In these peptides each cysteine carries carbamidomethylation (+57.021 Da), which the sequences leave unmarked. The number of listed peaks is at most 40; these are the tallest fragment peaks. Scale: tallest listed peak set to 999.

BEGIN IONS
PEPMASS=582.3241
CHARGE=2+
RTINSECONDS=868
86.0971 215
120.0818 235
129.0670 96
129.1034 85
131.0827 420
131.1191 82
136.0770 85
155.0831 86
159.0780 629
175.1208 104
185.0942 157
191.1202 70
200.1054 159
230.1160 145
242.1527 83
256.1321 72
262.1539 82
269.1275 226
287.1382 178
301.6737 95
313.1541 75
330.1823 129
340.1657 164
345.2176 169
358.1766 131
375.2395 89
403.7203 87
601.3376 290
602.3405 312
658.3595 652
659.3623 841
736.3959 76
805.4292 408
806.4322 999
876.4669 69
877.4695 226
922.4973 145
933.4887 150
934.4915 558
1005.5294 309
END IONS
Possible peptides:
1. LQSVYIDPTK (fairly high)
Modified residues: none
Calculated mass: 1162.6234 Da
Mass error: +8.8 ppm
Intensity explained: 9%
Bond coverage: 3 of 9
Protein's organism: Saccharomyces cerevisiae
Observed mass: 1162.634 Da
Residues whose order the peaks leave open: L1-Q2, S3-V4, Y5-D7, P8-K10
Labelled peaks: 86.0971: imm. L/I | 129.1034: y1-H2O | 136.0770: imm. Y | 242.1527: b2 | 345.2176: y3 | 736.3959: y6 | 922.4973: y8

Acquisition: The sample was obtained from Saccharomyces cerevisiae. Conditions of this sample: method: nano C18 LC, Orbitrap Fusion DDA, label-free. Cleaved with trypsin. Fragmented by HCD.